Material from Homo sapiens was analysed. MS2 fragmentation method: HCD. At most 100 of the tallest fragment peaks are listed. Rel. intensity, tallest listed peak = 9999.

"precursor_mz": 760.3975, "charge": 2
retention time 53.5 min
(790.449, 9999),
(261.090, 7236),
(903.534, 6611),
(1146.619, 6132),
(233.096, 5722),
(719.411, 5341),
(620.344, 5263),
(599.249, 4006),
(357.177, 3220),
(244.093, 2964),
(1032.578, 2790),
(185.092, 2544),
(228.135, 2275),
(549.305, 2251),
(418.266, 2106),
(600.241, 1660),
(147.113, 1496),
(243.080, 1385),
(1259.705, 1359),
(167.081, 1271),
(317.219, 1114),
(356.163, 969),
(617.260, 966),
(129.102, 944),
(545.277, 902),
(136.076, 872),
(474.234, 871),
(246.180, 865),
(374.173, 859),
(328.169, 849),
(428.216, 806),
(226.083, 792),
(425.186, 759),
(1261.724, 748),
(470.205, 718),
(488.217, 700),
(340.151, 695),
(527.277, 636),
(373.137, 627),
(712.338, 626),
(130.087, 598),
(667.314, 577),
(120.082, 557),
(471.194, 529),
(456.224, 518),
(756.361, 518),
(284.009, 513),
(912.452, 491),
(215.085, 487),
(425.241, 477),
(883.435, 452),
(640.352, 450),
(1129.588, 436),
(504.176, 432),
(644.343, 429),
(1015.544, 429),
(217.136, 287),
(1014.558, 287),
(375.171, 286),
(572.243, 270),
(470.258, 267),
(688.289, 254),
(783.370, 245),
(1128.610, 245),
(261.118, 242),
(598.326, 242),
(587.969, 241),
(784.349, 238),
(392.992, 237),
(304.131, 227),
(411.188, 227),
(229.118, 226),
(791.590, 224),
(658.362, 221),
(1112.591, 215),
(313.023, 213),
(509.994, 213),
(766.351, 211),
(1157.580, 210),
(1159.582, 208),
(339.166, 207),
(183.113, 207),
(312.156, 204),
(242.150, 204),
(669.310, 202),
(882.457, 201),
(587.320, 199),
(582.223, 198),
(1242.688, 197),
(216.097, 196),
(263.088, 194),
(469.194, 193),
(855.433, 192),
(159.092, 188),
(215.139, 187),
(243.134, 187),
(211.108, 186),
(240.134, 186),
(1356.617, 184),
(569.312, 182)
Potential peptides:
1. EMINELAVAMTAVK	almost certain
Chemical formula: C65H114N16O21S2 | Error: +1.2 ppm | Bonds covered: 12 of 13 | Source protein: Transmembrane emp24 domain-containing protein 2 (TMED2, Q15363) | Organism: Homo sapiens | Neutral mass: 1518.780 Da | Residues the ladder does not order: E1-M2
Peak labels: y1-H2O (129.102), y1-NH3 (130.087), y1 (147.113), internal-EL-CO (215.139), internal-NE-CO (216.097), internal-NE-H2O (226.083), internal-IN (228.135), a2 (233.096), internal-AVA (242.150), b2-H2O (243.080), internal-EL (243.134), internal-NE (244.093), y2 (246.180), b2 (261.090), internal-AMT (304.131), y3 (317.219), internal-INE-H2O (339.166), b3-H2O (356.163), internal-INE (357.177), b3 (374.173), internal-AMTA (375.171), y4 (418.266), internal-NELA (428.216), b4-H2O (470.205), internal-INEL (470.258), b4-NH3 (471.194), b4 (488.217), y5 (549.305), b5-H2O (599.249), b5 (617.260), y6 (620.344), b6-H2O (712.338), y7 (719.411), b7-H2O (783.370), b7-NH3 (784.349), y8 (790.449), y9 (903.534), y10-H2O (1014.558), y10-NH3 (1015.544), y10 (1032.578), y11-H2O (1128.610), y11-NH3 (1129.588), y11 (1146.619), y12-NH3 (1242.688), y12 (1259.705)